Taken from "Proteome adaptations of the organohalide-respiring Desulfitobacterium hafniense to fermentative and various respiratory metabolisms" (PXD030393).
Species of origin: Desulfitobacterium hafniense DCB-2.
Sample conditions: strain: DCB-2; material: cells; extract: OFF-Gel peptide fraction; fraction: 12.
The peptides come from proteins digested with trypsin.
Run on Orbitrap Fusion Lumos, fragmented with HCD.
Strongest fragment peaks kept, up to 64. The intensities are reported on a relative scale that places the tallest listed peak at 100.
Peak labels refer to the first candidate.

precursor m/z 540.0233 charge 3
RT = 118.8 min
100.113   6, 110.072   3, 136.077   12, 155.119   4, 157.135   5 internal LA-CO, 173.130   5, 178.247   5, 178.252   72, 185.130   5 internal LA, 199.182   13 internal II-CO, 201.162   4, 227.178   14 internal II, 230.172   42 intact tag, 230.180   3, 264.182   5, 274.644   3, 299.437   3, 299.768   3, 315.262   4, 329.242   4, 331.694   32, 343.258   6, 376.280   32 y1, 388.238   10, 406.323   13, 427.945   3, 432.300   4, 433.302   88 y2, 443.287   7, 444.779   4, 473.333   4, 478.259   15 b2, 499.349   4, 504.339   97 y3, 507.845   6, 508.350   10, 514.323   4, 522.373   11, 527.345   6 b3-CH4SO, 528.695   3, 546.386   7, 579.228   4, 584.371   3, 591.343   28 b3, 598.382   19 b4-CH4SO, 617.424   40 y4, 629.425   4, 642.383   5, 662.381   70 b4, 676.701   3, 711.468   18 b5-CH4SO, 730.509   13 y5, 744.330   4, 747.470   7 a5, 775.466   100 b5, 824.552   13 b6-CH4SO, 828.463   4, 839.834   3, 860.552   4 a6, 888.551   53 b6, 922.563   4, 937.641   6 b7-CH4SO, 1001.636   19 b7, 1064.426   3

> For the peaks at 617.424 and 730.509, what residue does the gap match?
Gap of 113.085 observed, consistent with residue mass 113.084 for leucine or isoleucine (L/I).

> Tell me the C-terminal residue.
The residue is lysine (K).

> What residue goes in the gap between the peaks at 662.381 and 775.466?
gap=113.085; residue=leucine or isoleucine (L/I); residue mass=113.084

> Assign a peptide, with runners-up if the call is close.
(+229.16)-TM(+15.99)LAIILLAGK(+229.16)
Estimated confidence: 0.99
Not ruled out: none

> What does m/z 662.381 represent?
The ion observed at m/z 662.381 is b4. It represents the first 4 residues (TMLA), charge 1+.

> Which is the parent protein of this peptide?
NUDIX hydrolase (Dhaf_3464, B8FQ21), residues 178 to 188.

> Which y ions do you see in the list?
y1, y2, y3, y4 and y5.

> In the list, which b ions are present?
b2, b3, b4, b5, b6 and b7.